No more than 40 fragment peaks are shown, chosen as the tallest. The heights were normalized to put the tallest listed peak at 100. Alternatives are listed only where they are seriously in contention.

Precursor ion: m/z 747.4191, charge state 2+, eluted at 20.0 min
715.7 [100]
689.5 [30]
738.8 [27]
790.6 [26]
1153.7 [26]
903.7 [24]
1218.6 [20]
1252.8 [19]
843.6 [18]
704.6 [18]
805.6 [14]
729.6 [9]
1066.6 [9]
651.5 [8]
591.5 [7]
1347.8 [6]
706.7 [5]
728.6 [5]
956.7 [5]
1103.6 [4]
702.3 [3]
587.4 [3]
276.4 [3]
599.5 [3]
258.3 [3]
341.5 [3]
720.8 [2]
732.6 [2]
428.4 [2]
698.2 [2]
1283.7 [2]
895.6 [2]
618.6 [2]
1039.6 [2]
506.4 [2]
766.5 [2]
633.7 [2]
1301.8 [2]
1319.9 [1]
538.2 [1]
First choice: LKVSYITPSTTQR
P(correct): 99%
Modified residues: none
Monoisotopic mass: 1492.8249 Da
Error: -0.9 ppm
Organism: Arabidopsis thaliana
Residues the ladder does not order: L1-K2, P8-Q12
Interpreted peaks: y6 = 689.5 | y7 = 790.6 | y8 = 903.7 | y9 = 1066.6 | y10 = 1153.7 | y11 = 1252.8 | b3 = 341.5 | b4 = 428.4 | b5 = 591.5 | b6 = 704.6 | b7 = 805.6 | b12 = 1319.9 | b12-H2O = 1301.8 | b12-H2O²⁺ = 651.5 | precursor-H2O²⁺ = 738.8

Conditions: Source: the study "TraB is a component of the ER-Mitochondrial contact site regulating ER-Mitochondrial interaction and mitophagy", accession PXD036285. This one is from Arabidopsis thaliana. Tandem affinity purification of a tagged ER protein (VAP27-1) from Arabidopsis cell suspension cultures to find interacting proteins, including the mitochondrial TraB family protein. Recorded for this sample: material: cell suspension culture; strain: PSB-D. Protein digestion was performed with trypsin. Instrument | LTQ Orbitrap Velos. The fragment scans are low resolution (about ±0.5 m/z).